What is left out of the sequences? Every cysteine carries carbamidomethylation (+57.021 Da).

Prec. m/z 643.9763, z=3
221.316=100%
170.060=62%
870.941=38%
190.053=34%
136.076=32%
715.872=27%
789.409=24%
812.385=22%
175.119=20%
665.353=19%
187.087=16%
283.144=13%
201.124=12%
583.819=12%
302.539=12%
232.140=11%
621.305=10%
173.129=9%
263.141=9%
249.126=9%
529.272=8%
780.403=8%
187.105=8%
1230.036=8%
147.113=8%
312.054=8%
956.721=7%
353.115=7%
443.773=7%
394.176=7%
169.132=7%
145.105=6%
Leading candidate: [+42.0106]-M[+15.9949]YFTYVVRPGEAPEGR
Assignment confidence: firm
Runners-up: none in contention
Mods: acetylation on the N-terminus and oxidation on M1
Mass error: -1.0 ppm
Intensity explained: 48%
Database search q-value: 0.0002
Taxon: Toxoplasma gondii
Order not fixed by the main ion series: V6-R8, P9-E11, A12-E14
Ion assignments:
y1 175.119
y2 232.140
y5 529.272
y8 812.385
y11²⁺ 583.819
y12²⁺ 665.353
y13²⁺ 715.872
y14²⁺ 789.409
y15²⁺ 870.941
b1 190.053
b2 353.115
y14-H2O²⁺ 780.403
internal FT 249.126
internal YV 263.141
imm. Y 136.076

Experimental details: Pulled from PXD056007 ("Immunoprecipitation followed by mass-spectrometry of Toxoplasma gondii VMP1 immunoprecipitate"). Sample origin: Toxoplasma gondii RH. Recorded for this sample: strain: RH TIR1; material: tachyzoites grown in human foreskin fibroblasts; genotype: VMP1 auxin-inducible degron, HA-tagged; treatment: no auxin (IAA); time: 48 h post-infection; extract: anti-HA immunoprecipitate. Enzymatic digestion was performed using trypsin. Acquisition: HCD on Q Exactive HF.